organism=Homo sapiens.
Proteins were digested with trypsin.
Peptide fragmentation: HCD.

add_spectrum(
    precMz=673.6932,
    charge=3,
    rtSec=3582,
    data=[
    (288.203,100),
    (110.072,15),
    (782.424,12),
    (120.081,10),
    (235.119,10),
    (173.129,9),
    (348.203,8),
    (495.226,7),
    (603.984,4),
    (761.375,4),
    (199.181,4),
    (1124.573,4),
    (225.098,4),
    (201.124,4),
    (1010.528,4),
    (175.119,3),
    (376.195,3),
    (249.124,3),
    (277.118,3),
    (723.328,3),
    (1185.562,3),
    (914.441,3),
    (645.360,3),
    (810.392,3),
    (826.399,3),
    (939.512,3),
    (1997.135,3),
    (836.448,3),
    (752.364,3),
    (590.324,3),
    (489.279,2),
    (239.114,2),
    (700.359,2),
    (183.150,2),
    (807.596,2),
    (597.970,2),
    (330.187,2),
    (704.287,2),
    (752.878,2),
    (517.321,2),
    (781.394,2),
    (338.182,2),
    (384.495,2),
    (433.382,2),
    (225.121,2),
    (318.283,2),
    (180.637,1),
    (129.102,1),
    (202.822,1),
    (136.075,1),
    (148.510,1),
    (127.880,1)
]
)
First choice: IPHSIFSLNN[Deamidated]LHELDLR
Certainty: 60%
Lower-ranked matches: IPHSIFSLN[Deamidated]NLHELDLR [30%]
Too few site-determining ions to place the modification firmly.
Source protein: Volume-regulated anion channel subunit LRRC8B (LRRC8B, Q6P9F7)
Marked peaks, taking the likeliest candidate: 110.072 imm. H, 120.081 imm. F, 173.129 int(SI-CO), 175.119 y1, 183.150 a2, 201.124 int(SI), 225.098 int(HS), 235.119 int(PH), 288.203 y2, 338.182 int(HSI), 348.203 b3, 645.360 y5, 782.424 b7, 836.448 y14^2, 1010.528 y8, 1124.573 b10